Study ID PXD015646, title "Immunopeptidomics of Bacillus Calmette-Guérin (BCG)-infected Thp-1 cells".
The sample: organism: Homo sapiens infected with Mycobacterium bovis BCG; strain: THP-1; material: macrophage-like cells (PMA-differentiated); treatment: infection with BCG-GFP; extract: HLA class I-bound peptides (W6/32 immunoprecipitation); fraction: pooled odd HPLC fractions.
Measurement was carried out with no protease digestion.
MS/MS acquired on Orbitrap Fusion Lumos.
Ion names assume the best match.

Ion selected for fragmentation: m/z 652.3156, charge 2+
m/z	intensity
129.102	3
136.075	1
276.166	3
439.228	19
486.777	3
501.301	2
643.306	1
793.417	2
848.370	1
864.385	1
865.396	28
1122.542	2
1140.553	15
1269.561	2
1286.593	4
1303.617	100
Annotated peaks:
y3 +TRY 439.228
y6 +FYD 864.385
b6 865.396
b8 +TR 1122.542
b6-NH3 848.370
precursor-H2O 2+ 643.306
precursor 1303.617
immonium Y 136.075
Interpretation: WPRFYDTRY
Conf.: probable, 90%
Calculated mass: 1302.6146 Da; Explained intensity: 82%; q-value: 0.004; Protein: 5'-3' exonuclease PLD3 (PLD3, Q8IV08); Protein positions: 265-273; Measured neutral mass: 1302.617 Da; Order taken from the database: W1-R3, F4-D6, T7-R8